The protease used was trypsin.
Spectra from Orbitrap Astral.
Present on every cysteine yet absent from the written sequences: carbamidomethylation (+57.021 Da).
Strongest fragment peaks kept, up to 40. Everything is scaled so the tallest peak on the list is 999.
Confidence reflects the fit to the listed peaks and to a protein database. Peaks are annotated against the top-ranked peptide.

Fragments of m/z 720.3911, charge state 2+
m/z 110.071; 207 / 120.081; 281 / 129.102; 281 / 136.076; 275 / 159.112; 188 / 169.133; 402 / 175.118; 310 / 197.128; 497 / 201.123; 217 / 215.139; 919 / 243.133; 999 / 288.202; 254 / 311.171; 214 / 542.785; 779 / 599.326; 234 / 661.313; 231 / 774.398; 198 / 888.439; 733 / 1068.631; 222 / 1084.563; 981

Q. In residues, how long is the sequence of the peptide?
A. The peptide has 12 residues.

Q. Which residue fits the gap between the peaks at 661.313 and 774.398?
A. The step is 113.085; leucine or isoleucine (L/I) has residue mass 113.084 and matches it.

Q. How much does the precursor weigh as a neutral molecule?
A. 1438.768 Da, found by subtracting 1.00728 from the m/z and multiplying the difference by 2.

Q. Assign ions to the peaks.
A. internal-PV-CO = 169.133, y1+ = 175.118, internal-PV = 197.128, a2+ = 215.139, b2+ = 243.133, y2+ = 288.202, internal-PVN = 311.171, y9++ = 542.785, y10++ = 599.326, y5+ = 661.313, y6+ = 774.398, y7+ = 888.439, y9+ = 1084.563

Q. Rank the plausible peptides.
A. EILPVNIEDELR (0.99)

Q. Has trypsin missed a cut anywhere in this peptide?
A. Count: 0.

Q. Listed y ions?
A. y1, y2, y5, y6, y7, y9 and y10.

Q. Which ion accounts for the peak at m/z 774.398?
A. m/z 774.398 corresponds to y6+, i.e. the last 6 residues (IEDELR), charge 1+.

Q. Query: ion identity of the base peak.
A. The ion observed at m/z 243.133 is b2+. It represents the first 2 residues (EI), charge 1+.